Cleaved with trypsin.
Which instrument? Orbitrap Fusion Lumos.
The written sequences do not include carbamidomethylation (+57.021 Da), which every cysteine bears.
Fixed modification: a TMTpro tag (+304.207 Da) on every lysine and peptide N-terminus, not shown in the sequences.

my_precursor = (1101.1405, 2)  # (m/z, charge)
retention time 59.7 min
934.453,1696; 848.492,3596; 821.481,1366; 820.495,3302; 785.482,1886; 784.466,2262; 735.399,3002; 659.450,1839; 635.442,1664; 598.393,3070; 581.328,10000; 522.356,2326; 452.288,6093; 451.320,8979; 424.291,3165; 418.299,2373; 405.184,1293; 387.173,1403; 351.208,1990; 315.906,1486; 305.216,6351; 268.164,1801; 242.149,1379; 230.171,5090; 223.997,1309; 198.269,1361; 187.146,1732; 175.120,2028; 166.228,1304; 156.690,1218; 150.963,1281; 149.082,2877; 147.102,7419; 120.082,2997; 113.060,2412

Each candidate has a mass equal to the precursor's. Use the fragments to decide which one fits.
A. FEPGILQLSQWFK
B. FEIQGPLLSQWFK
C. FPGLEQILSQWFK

A (FEPGILQLSQWFK).

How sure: near certain
Fragment assignments: y1 +K 451.320, y2 +F 598.393, y3 +W 784.466, b1 +F 452.288, b2 +E 581.328, b4 +PG 735.399, b5 +I 848.492, a1 424.291, a5 820.495, internal LQ 242.149, internal PGI 268.164, immonium F 120.082, whole tag 305.216